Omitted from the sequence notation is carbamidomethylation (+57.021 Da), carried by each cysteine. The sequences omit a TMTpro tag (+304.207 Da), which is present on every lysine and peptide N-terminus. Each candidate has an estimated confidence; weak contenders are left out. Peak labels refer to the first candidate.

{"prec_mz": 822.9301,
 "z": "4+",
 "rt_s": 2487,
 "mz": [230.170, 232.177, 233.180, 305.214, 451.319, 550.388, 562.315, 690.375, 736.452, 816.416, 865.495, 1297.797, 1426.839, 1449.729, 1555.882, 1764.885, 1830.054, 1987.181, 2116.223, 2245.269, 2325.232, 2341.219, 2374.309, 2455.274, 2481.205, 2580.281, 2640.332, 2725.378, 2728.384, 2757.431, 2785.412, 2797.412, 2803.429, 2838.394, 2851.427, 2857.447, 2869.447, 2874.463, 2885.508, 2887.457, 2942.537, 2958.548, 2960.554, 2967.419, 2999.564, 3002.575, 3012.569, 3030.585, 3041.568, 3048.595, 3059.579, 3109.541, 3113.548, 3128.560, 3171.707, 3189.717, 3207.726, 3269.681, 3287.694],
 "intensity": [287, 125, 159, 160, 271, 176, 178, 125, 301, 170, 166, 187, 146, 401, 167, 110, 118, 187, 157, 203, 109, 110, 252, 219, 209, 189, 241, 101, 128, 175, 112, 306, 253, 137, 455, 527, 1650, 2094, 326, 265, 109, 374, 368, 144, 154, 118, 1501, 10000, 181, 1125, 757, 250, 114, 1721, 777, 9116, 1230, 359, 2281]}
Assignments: 451.319: y1, 550.388: y2, 736.452: y4, 865.495: y5, 1297.797: y6, 1426.839: y7, 1555.882: y8, 562.315: b3, 690.375: b4, 2838.394: b17, 816.416: b6-H3PO4, 1764.885: b11-H3PO4, 2455.274: b14-H3PO4, 305.214: whole tag
Interpretation: GAEQGS(ph)EEEKEEKEGEVK
Conf.: probable, 85%
PTMs: phosphorylation on S6 | Calculated mass: 3287.6916 Da | Cleavages seen: 9 of 17 | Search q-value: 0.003 | Measured neutral mass: 3287.691 Da | Order taken from the database: G1-E3, G5-K10, G15-E16

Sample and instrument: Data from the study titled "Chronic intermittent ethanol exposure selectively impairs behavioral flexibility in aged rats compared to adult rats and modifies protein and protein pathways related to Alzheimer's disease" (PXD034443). The sample comes from Rattus norvegicus. Conditions of this sample: material: hippocampus; time: aged (70 weeks old at start); tmt mix: ethanol gavage and water gavage rats; fraction: 12. Proteolytic enzyme: trypsin. Spectrometer: Q Exactive HF.